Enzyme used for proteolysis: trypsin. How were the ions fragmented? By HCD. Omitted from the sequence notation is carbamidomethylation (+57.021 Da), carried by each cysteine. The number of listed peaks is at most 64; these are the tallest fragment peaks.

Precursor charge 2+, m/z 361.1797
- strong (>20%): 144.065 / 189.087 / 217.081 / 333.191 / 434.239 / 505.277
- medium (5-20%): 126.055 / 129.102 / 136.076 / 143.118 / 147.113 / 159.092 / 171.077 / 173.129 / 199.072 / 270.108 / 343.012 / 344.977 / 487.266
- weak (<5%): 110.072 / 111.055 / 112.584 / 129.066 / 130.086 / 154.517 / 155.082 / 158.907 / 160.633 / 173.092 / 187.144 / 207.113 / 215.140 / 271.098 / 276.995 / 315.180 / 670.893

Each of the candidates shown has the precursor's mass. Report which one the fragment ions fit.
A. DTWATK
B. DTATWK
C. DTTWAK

B fits best.

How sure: 0.95
Marked peaks: 147.113 y1 +K; 333.191 y2 +W; 434.239 y3 +T; 505.277 y4 +A; 217.081 b2 +DT; 129.102 y1-H2O; 130.086 y1-NH3; 315.180 y2-H2O; 487.266 y4-H2O; 199.072 b2-H2O; 270.108 b3-H2O; 189.087 a2; 155.082 internal TA-H2O; 173.092 internal TA; 159.092 immonium W